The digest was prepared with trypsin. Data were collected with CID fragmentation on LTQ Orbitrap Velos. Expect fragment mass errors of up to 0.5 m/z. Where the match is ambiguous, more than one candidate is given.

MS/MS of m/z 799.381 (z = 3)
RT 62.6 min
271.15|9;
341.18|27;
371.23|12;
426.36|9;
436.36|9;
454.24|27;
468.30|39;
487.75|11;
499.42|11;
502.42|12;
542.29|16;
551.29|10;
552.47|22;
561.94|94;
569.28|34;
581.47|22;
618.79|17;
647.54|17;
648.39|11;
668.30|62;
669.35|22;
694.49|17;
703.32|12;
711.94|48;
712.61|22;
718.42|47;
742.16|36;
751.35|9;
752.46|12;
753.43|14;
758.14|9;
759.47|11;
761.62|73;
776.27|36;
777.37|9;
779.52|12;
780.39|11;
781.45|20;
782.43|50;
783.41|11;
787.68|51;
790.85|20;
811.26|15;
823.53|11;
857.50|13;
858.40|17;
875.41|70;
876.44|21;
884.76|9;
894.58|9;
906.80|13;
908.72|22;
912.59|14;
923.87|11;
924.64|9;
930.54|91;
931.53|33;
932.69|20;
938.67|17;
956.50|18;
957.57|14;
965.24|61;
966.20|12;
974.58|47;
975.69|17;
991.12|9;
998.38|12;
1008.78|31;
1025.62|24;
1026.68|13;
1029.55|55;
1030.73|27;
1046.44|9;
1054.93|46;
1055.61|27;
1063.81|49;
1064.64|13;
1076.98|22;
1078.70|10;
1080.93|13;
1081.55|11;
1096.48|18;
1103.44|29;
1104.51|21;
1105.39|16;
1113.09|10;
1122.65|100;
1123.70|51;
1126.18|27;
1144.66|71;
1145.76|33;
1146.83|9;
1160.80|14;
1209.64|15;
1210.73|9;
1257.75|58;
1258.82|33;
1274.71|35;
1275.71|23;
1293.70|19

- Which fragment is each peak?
  468.30 y4
581.47 y5
694.49 y6
823.53 y7
938.67 y8
1025.62 y9
1122.65 y10
561.94 y10^2+
618.79 y11^2+
1293.70 y12
647.54 y12^2+
711.94 y13^2+
761.62 y14^2+
811.26 y15^2+
1063.81 y20^2+
1113.09 y21^2+
271.15 b3
776.27 b8
875.41 b9
974.58 b10
552.47 b11^2+
1274.71 b13
787.68 b16^2+
908.72 b18^2+
965.24 b19^2+
1008.78 b20^2+
858.40 b9-17
777.37 b8 M+1
876.44 b9 M+1
975.69 b10 M+1
1026.68 y9 M+1
1123.70 y10 M+1
1275.71 b13 M+1

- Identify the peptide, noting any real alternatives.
  1. NGVDFDGAVVEGNPSDEIISYAK, very high

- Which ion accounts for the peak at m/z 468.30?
  m/z 468.30 is y4: the last 4 residues (SYAK), charge 1+.

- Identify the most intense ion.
  m/z: 1122.65 | Ion: y10 | Description: the last 10 residues (PSDEIISYAK), charge 1+

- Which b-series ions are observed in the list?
  b3, b8, b9, b10, b11, b13, b16, b18, b19 and b20.

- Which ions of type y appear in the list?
  y4, y5, y6, y7, y8, y9, y10, y11, y12, y13, y14, y15, y20 and y21.